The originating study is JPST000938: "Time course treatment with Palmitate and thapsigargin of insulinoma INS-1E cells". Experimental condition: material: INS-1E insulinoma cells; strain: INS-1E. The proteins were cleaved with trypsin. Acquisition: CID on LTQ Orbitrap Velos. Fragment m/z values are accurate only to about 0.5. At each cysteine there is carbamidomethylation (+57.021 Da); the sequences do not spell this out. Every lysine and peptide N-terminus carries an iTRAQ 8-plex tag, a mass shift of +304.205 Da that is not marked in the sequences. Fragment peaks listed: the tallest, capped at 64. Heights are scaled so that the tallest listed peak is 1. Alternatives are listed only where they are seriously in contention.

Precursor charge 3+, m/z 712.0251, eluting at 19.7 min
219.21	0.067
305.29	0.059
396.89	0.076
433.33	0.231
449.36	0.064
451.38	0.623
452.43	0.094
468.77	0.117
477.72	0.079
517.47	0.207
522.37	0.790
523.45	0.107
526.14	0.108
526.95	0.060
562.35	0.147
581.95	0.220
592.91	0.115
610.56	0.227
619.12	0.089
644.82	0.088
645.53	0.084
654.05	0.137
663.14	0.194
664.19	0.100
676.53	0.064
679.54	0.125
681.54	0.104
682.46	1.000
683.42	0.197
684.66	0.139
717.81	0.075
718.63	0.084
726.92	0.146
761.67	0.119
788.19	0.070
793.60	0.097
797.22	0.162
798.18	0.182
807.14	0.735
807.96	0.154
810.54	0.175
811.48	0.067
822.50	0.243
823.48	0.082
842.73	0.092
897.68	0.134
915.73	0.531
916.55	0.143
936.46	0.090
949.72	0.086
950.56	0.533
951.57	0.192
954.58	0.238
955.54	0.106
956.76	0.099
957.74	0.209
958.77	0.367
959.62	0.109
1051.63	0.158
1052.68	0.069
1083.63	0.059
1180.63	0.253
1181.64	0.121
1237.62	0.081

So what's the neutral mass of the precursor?
Taking the proton mass 1.00728 off the m/z and then multiplying by 3 gives 2133.053 Da.

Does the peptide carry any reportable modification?
Yes. On the peptide: oxidation on M3.

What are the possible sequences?
1. QEM[+15.9949]LQTEGSQCAK - 99%

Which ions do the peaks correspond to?
433.33 is b_1, 449.36 is y_5++, 451.38 is y_1, 452.43 is y_1 isotope, 477.72 is y_6++, 517.47 is b_6-H2O++, 522.37 is y_2, 523.45 is y_2 isotope, 562.35 is b_2, 581.95 is b_7-H2O++, 592.91 is y_8++, 610.56 is b_8-H2O++, 654.05 is b_9-H2O++, 663.14 is b_9++, 682.46 is y_3, 683.42 is y_3 isotope, 717.81 is b_10-H2O++, 726.92 is b_10++, 807.14 is b_11++, 810.54 is y_4, 811.48 is y_4 isotope, 822.50 is b_4, 823.48 is b_4 isotope, 842.73 is b_12++ or y_12-H2O++, 897.68 is y_5, 950.56 is b_5, 951.57 is b_5 isotope, 954.58 is y_6, 955.54 is y_6 isotope, 1051.63 is b_6, 1052.68 is b_6 isotope, 1083.63 is y_7, 1180.63 is b_7, 1181.64 is b_7 isotope, 1237.62 is b_8

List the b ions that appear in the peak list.
b1, b2, b4, b5, b6, b7, b8, b9, b10 and b11.